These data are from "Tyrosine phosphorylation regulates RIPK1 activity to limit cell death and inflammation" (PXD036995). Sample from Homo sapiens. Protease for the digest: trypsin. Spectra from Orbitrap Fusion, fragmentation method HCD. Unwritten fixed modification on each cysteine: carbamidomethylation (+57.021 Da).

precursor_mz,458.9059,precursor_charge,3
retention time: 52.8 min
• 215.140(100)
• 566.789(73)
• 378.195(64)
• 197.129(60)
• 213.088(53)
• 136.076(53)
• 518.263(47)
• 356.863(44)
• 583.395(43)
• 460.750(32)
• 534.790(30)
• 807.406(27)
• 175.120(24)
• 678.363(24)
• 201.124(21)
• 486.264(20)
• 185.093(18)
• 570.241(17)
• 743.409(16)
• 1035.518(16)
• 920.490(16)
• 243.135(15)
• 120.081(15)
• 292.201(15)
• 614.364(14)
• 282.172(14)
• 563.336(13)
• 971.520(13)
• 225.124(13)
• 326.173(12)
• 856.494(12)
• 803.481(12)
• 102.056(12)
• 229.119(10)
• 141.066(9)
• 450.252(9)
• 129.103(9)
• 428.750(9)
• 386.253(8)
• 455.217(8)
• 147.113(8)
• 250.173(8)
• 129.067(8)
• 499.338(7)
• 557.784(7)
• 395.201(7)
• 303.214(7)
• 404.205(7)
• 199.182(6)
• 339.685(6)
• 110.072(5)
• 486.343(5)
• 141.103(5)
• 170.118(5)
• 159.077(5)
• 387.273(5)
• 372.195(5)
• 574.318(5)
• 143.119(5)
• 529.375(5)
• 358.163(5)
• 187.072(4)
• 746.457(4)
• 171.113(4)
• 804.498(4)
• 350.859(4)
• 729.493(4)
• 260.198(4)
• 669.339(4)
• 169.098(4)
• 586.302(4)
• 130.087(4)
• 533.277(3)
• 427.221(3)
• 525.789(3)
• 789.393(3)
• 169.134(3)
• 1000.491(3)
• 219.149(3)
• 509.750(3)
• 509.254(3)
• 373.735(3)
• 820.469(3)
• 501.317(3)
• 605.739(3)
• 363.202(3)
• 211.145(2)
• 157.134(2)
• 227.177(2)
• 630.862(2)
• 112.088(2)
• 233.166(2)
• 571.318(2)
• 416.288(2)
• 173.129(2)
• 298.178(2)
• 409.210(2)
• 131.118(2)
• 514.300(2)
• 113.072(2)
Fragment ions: {"y1": 175.120, "y2": 303.214, "y3": 450.252, "y4": 563.336, "y4²⁺": 282.172, "y5": 678.363, "y5²⁺": 339.685, "y6": 807.406, "y6²⁺": 404.205, "y7": 920.490, "y7²⁺": 460.750, "y8": 1035.518, "y8²⁺": 518.263, "y9²⁺": 566.789, "y9³⁺": 378.195, "b2": 243.135, "b4": 455.217, "y3-CH4SO": 386.253, "y4-CH4SO": 499.338, "y4-CH4SO²⁺": 250.173, "y5-CH4SO": 614.364, "y6-CH4SO": 743.409, "y6-H2O": 789.393, "y6-H2O²⁺": 395.201, "y7-CH4SO": 856.494, "y7-CH4SO²⁺": 428.750, "y8-CH4SO": 971.520, "y8-CH4SO²⁺": 486.264, "y8-H2O²⁺": 509.254, "y8-NH3²⁺": 509.750, "y9-CH4SO²⁺": 534.790, "y9-H2O²⁺": 557.784, "b2-H2O": 225.124, "a1": 102.056, "a2": 215.140, "a4": 427.221, "internal-LPD": 326.173, "internal-DLE": 358.163, "internal-PDLED": 570.241, "imm. R-NH3": 112.088}
Sequence: ELPDLEDLM(ox)KR, almost certain, 99%
Mods: oxidation on M9; Error: +7.1 ppm; Intensity explained: 57%; Bond coverage: 9 of 10; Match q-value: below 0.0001; Species: Homo sapiens; Observed mass: 1373.696 Da; Residues whose order the peaks leave open: E1-L2